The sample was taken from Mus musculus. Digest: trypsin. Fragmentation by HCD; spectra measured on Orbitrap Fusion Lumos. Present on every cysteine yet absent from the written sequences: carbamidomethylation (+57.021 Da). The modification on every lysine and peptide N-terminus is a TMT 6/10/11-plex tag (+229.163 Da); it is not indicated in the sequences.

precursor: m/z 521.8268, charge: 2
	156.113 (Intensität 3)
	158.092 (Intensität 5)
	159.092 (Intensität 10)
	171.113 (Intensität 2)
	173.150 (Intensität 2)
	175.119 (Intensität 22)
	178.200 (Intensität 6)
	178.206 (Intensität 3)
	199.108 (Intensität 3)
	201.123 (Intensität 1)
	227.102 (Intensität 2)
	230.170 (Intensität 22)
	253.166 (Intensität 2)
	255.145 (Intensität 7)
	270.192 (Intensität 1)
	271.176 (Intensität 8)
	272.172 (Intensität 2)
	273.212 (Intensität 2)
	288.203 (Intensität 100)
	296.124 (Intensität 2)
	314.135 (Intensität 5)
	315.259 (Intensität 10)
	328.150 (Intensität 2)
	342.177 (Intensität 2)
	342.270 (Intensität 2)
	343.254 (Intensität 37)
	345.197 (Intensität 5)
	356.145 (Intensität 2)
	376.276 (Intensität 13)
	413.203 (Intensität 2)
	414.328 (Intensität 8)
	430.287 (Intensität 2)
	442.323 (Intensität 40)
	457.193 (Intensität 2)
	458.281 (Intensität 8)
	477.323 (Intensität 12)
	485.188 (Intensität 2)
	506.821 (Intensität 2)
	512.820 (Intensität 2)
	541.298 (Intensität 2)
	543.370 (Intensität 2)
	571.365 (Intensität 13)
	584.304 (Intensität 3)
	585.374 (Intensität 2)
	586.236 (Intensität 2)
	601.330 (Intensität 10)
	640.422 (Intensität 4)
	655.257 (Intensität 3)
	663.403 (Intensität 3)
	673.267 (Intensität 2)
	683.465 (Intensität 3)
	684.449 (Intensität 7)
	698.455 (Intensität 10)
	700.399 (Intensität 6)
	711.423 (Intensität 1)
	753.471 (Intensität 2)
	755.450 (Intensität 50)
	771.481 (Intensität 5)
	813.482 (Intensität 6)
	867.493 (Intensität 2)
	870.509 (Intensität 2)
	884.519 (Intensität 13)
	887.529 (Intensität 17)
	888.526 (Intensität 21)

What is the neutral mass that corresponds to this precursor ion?
Evaluating 2 × (m/z − 1.00728) gives 1041.639 Da.

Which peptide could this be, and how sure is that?
LVPTDLR (0.95)

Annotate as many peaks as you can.
y1-NH3 at 158.09, PT-CO internal at 171.11, y1 at 175.12, PT internal at 199.11, whole tag at 230.17, y2-H2O at 270.19, y2-NH3 at 271.18, y2 at 288.20, PTD-H2O internal at 296.12, PTD internal at 314.14, a1 at 315.26, b1 at 343.25, VPTD internal at 413.20, a2 at 414.33, b2 at 442.32, p-H2O^2 at 512.82, y5-NH3 at 584.30, y5 at 601.33, b4 at 640.42, y6 at 700.40, b5 at 755.45

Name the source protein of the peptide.
Uridine diphosphate glucose pyrophosphatase NUDT14 (Nudt14, Q9D142), residues 131 to 137.